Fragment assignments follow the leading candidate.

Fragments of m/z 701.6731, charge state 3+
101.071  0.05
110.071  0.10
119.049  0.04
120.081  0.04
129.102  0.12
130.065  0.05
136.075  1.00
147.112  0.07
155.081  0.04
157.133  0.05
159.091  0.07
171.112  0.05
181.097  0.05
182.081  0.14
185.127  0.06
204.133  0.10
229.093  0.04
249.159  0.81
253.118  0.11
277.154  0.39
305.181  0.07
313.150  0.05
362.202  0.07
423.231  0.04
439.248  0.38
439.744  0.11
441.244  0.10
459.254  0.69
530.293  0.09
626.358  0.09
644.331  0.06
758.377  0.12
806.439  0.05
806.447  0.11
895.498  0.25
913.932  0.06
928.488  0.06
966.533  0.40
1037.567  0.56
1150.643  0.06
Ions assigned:
- 147.112: y1
- 204.133: y2
- 305.181: y3
- 362.202: y4
- 459.254: y5
- 530.293: y6
- 644.331: y7
- 758.377: y8
- 928.488: y10
- 913.932: y18++
- 277.154: b2
- 129.102: y1-H2O
- 441.244: y5-H2O
- 249.159: a2
- 155.081: PG internal
- 157.133: LA-CO internal
- 171.112: GI internal
- 185.127: LA internal
- 229.093: NN internal
- 313.150: PGTG internal
- 110.071: H immonium
- 136.075: Y immonium
- 159.091: W immonium
Shortlist:
* LYLASGHSC[+57.0215]WGINNAPGTGK (prob. 0.99)
Modifications: carbamidomethylation on C9 | Calculated monoisotopic mass: 2102.0004 Da | Matched intensity: 63% | Bonds covered: 10 of 19 | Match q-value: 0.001

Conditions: The sample derives from Saccharomycopsis capsularis. The sample: strain: CBS5638; material: cells; time: 3 days (vegetative growth); medium: YPD agar. Proteolysis was carried out with trypsin. MS used: Q Exactive. The software merged each recognised isotope cluster into one peak at charge 1.